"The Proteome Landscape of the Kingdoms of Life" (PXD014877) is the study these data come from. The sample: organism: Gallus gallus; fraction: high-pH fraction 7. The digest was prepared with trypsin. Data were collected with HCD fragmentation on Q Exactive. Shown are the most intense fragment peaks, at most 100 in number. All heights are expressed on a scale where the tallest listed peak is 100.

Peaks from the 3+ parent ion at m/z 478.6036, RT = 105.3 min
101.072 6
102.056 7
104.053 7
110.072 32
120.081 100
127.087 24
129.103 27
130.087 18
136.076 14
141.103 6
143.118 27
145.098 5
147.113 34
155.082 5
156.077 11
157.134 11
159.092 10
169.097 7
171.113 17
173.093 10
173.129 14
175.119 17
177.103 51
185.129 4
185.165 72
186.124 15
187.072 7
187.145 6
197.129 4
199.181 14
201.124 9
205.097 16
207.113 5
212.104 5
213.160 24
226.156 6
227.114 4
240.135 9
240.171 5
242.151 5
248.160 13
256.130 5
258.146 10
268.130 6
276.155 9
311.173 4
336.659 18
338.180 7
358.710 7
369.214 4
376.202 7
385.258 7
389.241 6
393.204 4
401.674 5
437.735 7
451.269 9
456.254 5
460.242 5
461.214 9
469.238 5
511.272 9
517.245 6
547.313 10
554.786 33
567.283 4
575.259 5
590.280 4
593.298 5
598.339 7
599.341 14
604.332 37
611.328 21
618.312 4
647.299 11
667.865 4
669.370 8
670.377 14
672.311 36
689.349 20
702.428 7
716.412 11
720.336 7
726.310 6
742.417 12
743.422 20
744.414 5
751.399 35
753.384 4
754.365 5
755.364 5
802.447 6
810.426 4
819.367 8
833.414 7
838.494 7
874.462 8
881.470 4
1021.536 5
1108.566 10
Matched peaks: 102.056 imm. E, 120.081 imm. F, 129.103 y1-18, 130.087 y1-17, 147.113 y1, 185.165 a2, 213.160 b2, 258.146 y2-18, 276.155 y2, 389.241 y3, 437.735 y7(2+), 511.272 y8(2+), 554.786 y9(2+), 611.328 y10(2+), 618.312 y5, 667.865 y11(2+), 689.349 y6, 874.462 y7, 1021.536 y8, 1108.566 y9
Likeliest peptide: VLISFK(cam)ANDIEK
How sure: good, 90%
Chemical formula: C65H108N16O20
Calculated monoisotopic mass: 1432.7926 Da
Precursor mass error: -2.5 ppm
Explained intensity: 34%
Cleavages seen: 10 of 11
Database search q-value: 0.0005
Observed mass: 1432.789 Da